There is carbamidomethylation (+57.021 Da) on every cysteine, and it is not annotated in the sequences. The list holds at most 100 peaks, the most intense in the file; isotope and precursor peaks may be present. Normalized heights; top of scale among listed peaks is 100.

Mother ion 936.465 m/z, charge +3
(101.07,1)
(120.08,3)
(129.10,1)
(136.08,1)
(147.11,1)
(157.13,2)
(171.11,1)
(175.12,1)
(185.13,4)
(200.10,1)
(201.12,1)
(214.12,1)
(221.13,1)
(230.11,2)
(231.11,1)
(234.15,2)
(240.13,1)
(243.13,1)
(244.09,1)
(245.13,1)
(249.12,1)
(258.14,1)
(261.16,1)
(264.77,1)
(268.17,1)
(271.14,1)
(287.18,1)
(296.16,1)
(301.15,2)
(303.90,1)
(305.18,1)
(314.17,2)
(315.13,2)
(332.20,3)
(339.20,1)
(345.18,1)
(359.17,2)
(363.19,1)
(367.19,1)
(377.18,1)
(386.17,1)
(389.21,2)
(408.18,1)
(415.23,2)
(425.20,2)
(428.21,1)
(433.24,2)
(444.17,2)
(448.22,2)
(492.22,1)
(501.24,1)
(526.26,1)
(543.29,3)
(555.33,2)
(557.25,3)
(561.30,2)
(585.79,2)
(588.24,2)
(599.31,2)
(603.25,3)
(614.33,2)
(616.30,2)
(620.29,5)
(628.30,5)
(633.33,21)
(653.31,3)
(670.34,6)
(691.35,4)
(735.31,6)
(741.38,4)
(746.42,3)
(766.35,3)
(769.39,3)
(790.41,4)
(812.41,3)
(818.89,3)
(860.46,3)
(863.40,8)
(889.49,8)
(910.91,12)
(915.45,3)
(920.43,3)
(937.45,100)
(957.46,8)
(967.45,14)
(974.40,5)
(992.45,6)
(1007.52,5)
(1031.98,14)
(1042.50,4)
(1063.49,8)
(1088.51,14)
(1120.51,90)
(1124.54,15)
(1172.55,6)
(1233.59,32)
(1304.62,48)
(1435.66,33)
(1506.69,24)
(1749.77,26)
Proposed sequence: ALFTQALELADQAMAIGAEKDQEESK
Chance of being right: 99%
Could also be: none
Mods: none; Calculated monoisotopic mass: 2806.3695 Da; Share of listed intensity explained: 60%; Backbone bonds with an ion: 23 of 25; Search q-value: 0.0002; Precursor neutral mass: 2806.373 Da; Residues the ladder does not order: A1-L2, D11-Q12
Interpreted peaks: y10 (1120.51); y12 (1304.62); y13 (1435.66); y11 (1233.59); y16 (1749.77); y14 (1506.69); y20++ (1088.51); y18++ (967.45); y19++ (1031.98); y17++ (910.91); y9 (1063.49); y7 (863.40); y6 (735.31); y8 (992.45); y5 (620.29); b2 (185.13); b5-H2O (543.29); F immonium (120.08); b3 (332.20); y5-NH3 (603.25); b4-H2O (415.23); internal ADQ (315.13); b6-H2O (614.33); a2 (157.13); b4 (433.24); y2 (234.15); internal TQA (301.15); internal ALE (314.17); internal TQ (230.11); internal FTQA (448.22); b5 (561.30); y3 (363.19); y4 (492.22); internal FT (249.12); internal LADQ (428.21); y3-H2O (345.18); internal LE (243.13); internal DQ (244.09); internal ADQA (386.17); internal FT-H2O (231.11); internal EK-H2O (240.13); internal ALE-H2O (296.16); y1 (147.11); internal QA (200.10); internal LF (261.16); internal FT-CO (221.13); internal IG (171.11); y1-H2O (129.10); Q immonium (101.07); internal EK (258.14)

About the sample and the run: The biological source of the sample is Polytomella sp. SAG 198.80. Sample details: strain: SAG 198.80; material: cells; medium: HAP medium with acetate (1 gC/L); time: exponential growth phase. Digestion: trypsin. Acquisition was done on Q Exactive HF.